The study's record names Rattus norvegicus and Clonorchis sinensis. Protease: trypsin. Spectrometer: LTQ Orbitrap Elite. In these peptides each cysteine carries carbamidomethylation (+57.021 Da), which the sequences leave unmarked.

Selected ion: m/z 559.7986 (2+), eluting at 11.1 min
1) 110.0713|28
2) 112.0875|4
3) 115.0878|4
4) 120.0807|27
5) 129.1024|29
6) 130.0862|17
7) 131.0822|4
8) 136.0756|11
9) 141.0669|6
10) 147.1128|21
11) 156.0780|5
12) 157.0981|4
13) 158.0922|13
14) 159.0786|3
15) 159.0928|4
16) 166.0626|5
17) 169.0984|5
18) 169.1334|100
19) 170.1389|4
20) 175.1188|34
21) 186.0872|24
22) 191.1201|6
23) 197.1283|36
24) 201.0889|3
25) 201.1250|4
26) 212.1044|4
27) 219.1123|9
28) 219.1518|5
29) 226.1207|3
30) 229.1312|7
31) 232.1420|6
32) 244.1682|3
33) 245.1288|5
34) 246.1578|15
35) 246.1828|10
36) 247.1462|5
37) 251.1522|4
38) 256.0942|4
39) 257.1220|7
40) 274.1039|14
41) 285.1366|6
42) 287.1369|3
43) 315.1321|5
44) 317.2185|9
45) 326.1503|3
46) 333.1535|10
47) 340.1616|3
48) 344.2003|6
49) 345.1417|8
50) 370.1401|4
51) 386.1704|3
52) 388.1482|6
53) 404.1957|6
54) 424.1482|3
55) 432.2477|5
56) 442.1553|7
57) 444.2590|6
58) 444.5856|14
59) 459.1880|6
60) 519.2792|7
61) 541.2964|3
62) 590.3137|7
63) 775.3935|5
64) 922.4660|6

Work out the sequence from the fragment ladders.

The neutral mass of the precursor (m/z 559.7986, 2+) is 1117.583 Da.

y fragments, read from the C-terminus, starting with one water and one proton (19.018):
y1 147.1128: +128.0950 = K
y2 246.1828: +99.0700 = V
y3 317.2185: +71.0357 = A
y4 432.2477: +115.0292 = D
y5 519.2792: +87.0315 = S
y6 590.3137: +71.0345 = A
y8 775.3935: +185.0798 = a gap (could be A + N, or G + Q, in either order)
y9 922.4660: +147.0725 = F
From the end of the y ladder to the whole peptide (MH+): 196.12 = a gap (could be P + V, in either order)

From the N-terminus, the b series, with one proton (1.007) as its origin:
b2 197.1283: +196.1210 = a gap (could be P + V, in either order)
b3 344.2003: +147.0720 = F

That gives [196.1210]F[185.0798]ASDAVK; these steps do not settle the rest.

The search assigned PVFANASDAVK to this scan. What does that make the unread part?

196.1210 = PV (calculated 196.121)
185.0798 = AN (calculated 185.080)
Total: 1117.577 Da calculated, 1117.583 Da from the precursor.

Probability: 99%
Peak annotations: 147.1128 [y1] | 246.1828 [y2] | 317.2185 [y3] | 432.2477 [y4] | 519.2792 [y5] | 590.3137 [y6] | 775.3935 [y8] | 922.4660 [y9] | 197.1283 [b2] | 344.2003 [b3] | 129.1024 [y1-H2O] | 130.0862 [y1-NH3] | 169.1334 [a2] | 256.0942 [int. ASD-H2O] | 274.1039 [int. ASD] | 333.1535 [int. FAN] | 345.1417 [int. ASDA] | 388.1482 [int. NASD] | 404.1957 [int. FANA] | 120.0807 [F immonium] | 170.1389 [a2 isotope]